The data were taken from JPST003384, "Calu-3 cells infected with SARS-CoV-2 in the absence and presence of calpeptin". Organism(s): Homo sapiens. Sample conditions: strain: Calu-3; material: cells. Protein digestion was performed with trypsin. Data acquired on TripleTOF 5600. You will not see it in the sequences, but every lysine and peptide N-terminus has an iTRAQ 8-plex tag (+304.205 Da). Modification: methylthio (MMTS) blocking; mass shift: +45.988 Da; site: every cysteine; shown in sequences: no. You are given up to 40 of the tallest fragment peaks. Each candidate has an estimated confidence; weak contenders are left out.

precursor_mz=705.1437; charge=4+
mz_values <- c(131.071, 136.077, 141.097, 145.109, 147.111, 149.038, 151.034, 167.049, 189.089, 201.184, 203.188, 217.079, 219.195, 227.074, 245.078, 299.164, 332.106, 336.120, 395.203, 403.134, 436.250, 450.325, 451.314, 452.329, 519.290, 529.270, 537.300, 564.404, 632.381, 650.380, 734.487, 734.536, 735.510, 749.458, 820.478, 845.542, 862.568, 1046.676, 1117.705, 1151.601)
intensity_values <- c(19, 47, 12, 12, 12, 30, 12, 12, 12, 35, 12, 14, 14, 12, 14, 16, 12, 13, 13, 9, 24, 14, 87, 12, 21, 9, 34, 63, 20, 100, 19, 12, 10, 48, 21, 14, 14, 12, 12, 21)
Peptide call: MTLVASEDYGDTLAAIQGLLK
Confidence in the match: confident, 99%
Calculated monoisotopic mass: 2816.5455 Da
Error: +0.1 ppm
Backbone bonds with an ion: 11 of 20
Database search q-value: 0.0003
From protein: Spectrin alpha chain, non-erythrocytic 1 (SPTAN1, Q13813)
Protein positions: 1890-1910
Protein's organism: Homo sapiens
Residues the ladder does not order: S6-D8, Y9-L13, A15-I16, Q17-L19
Ions assigned: 451.314 [y1] | 564.404 [y2] | 862.568 [y5] | 1046.676 [y7] | 1117.705 [y8] | 436.250 [b1] | 537.300 [b2] | 650.380 [b3] | 749.458 [b4] | 820.478 [b5] | 1151.601 [b8] | 845.542 [y5-NH3] | 519.290 [b2-H2O] | 632.381 [b3-H2O] | 217.079 [SE internal] | 332.106 [SED internal] | 136.077 [imm Y]